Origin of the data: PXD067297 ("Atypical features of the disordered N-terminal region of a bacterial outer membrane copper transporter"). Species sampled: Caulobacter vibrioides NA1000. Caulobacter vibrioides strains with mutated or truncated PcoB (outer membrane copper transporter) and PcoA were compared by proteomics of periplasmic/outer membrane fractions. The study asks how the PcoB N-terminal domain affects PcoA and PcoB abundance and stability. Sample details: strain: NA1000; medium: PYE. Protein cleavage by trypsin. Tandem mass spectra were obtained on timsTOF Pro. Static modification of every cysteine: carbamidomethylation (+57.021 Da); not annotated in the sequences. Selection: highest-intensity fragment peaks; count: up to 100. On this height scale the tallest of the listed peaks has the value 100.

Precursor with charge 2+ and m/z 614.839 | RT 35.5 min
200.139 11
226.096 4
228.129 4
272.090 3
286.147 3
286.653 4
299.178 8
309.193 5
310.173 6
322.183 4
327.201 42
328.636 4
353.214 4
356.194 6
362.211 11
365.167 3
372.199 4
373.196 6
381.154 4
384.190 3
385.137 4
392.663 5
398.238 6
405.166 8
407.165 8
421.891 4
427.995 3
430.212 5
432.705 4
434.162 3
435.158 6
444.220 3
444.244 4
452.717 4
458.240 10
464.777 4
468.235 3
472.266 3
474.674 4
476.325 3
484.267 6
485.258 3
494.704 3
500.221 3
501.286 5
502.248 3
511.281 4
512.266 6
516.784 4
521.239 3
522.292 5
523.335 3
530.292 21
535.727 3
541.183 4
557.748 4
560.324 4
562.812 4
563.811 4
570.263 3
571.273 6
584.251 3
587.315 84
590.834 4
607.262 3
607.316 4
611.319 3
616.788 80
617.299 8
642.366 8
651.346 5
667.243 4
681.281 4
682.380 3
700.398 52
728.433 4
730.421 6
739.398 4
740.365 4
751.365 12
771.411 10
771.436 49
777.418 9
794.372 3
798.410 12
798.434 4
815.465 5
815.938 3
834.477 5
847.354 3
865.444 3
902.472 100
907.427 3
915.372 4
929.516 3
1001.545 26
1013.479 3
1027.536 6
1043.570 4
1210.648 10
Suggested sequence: NLVMALGPAGTGK [0.99]
Formula: C53H93N15O16S
Matched intensity: 47%
Cleavages seen: 6 of 12
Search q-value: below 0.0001
From protein: PhoH-like protein (CCNA_02727, A0A0H3C9V0)
Taxon: Caulobacter vibrioides
Measured neutral mass: 1227.663 Da
Stretches of unproven order: N1-L2, P8-K13
What each peak is: a(2) = 200.139, b(3)-H2O = 309.193, b(3)-NH3 = 310.173, b(3) = 327.201, int. PAGTG = 384.190, b(4) = 458.240, y(6) = 530.292, y(7) = 587.315, b(6) = 642.366, y(8)-H2O = 682.380, y(8) = 700.398, y(9) = 771.436, y(10) = 902.472, y(11) = 1001.545